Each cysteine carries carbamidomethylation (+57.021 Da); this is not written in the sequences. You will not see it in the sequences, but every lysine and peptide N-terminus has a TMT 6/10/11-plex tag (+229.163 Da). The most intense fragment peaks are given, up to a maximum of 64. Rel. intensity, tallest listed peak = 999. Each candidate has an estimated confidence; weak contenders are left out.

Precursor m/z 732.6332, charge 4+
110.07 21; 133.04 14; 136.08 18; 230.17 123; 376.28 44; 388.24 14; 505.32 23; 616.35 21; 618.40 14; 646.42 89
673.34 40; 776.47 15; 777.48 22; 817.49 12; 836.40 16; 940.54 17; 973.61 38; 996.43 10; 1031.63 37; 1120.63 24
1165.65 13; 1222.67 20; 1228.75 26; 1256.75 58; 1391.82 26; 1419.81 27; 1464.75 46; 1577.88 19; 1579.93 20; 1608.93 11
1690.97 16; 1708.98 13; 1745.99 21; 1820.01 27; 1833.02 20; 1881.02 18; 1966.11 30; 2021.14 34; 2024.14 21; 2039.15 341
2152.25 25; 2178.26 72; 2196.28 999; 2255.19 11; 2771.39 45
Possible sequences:
* EQADYCVSHMKPYVDGKGR - 0.90
Mods: only the fixed ones; Monoisotopic mass: 2926.5038 Da; Explained intensity: 16%; Bonds covered: 8 of 18; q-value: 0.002; From protein: Spectrin alpha chain, non-erythrocytic 1 (SPTAN1, Q13813); Species: Homo sapiens; Precursor neutral mass: 2926.504 Da; Order taken from the database: E1-D4, M10-K11, P12-D15, G16-R19
Peak assignments: {"110.07": "H immonium", "133.04": "C(cam) immonium", "136.08": "Y immonium", "230.17": "tag ion", "646.42": "y(4)", "673.34": "b(4)", "836.40": "b(5)", "996.43": "b(6)", "1120.63": "y(8)", "1608.93": "y(10)", "1745.99": "y(11)", "1833.02": "y(12)", "2255.19": "y(15)"}

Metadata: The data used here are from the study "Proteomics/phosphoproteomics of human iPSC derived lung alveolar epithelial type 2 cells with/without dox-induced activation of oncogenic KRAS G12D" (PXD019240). The sample was taken from Homo sapiens. Recorded for this sample: strain: iPSC line with NKX2-1 GFP and SFTPC tdTomato reporters; material: iPSC-derived alveolar epithelial type 2 cells; genotype: doxycycline-inducible KRAS G12D in AAVS1; extract: whole proteome; tmt mix: doxycycline vs vehicle. The digesting enzyme was trypsin. Instrument for these spectra: Q Exactive HF-X. The software merged each recognised isotope cluster into one peak at charge 1.